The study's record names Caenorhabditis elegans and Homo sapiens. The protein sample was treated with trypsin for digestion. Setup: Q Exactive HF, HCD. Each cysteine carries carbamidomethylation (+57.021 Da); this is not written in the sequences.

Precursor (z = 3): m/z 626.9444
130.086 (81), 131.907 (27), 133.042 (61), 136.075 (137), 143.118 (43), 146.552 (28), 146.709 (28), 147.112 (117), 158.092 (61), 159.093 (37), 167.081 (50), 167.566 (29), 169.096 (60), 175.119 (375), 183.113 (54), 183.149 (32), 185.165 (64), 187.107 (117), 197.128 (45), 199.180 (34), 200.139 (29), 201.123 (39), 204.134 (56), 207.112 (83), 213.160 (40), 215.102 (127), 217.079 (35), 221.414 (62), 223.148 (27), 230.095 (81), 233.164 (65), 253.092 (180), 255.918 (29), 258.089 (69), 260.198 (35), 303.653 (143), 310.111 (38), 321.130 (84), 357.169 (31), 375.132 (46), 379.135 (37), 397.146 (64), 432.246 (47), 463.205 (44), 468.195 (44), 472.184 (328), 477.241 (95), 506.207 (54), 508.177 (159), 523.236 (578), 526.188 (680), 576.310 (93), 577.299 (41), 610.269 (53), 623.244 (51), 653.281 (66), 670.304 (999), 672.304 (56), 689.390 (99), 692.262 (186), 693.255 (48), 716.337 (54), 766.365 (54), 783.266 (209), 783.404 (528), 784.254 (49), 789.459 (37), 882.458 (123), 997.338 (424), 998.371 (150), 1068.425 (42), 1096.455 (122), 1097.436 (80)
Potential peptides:
  HDGSEPCVDVLFGD[-18.0106]GHR (confidence 85%)
  something else (confidence 15%)
Calculated mass: 1877.8115 Da; Precursor error: -0.1 ppm; Precursor neutral mass: 1877.811 Da
Ions assigned: 670.304 [y6] | 526.188 [b5] | 523.236 [y5] | 175.119 [y1] | 472.184 [int(PCVD)] | 783.266 [b7] | 253.092 [b2] | 508.177 [b5-H2O] | 215.102 [int(VD)] | 882.458 [y8] | 187.107 [int(VD-CO)] | 230.095 [int(PC-CO)] | 258.089 [int(PC)] | 653.281 [y6-NH3] | 397.146 [b4] | 185.165 [int(VL-CO)] | 158.092 [y1-NH3] | 133.042 [C(cam) immonium] | 506.207 [y5-NH3] | 766.365 [y7-NH3] | 623.244 [b6] | 375.132 [int(CVD)] | 213.160 [int(VL)] | 310.111 [b3] | 379.135 [b4-H2O]